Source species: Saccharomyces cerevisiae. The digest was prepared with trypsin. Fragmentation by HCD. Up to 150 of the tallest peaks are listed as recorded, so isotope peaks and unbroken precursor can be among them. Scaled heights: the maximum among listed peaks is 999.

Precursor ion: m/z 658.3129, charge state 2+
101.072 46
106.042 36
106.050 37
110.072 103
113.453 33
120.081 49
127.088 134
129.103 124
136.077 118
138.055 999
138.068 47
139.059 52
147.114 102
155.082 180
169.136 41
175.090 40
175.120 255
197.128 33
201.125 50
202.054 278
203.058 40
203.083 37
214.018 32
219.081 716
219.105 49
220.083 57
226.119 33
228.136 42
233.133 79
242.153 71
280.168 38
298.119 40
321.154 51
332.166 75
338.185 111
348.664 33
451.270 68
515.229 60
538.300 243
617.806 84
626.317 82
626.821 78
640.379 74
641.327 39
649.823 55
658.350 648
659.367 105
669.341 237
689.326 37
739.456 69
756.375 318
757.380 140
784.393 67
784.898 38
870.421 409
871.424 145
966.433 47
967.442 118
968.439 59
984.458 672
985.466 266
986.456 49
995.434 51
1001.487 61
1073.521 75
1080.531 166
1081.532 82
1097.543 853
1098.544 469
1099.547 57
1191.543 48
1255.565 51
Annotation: [(175.120, "y1 +R"), (338.185, "y2 +Y"), (451.270, "y3 +L"), (538.300, "y4 +S"), (669.341, "y5 +M"), (756.375, "y6 +S"), (870.421, "y7 +N"), (984.458, "y8 +N"), (1097.543, "y9 +L"), (219.081, "b2 +AM[Oxidation]"), (332.166, "b3 +L"), (321.154, "y2-NH3"), (967.442, "y8-NH3"), (1080.531, "y9-NH3"), (155.082, "b2-CH4SO"), (626.317, "p-CH4SO++"), (201.125, "int. SL"), (228.136, "int. LN"), (136.077, "Y immonium"), (220.083, "b2 isotope"), (626.821, "p-CH4SO++ isotope"), (757.380, "y6 isotope"), (871.424, "y7 isotope"), (968.439, "y8-NH3 isotope"), (985.466, "y8 isotope"), (1081.532, "y9-NH3 isotope"), (1098.544, "y9 isotope"), (1099.547, "y9 2nd isotope")]
Candidate sequences:
* AM[Oxidation]LNNSMSLYR: 99%
Modified residues: oxidation on M2; Molecular formula: C54H90N16O18S2; Mass error: +4.0 ppm; Intensity explained: 59%; Cleavages seen: 9 of 10; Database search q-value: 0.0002; Protein match: Succinate dehydrogenase [ubiquinone] iron-sulfur subunit, mitochondrial (SDH2, P21801); Order not shown by the fragments: A1-M2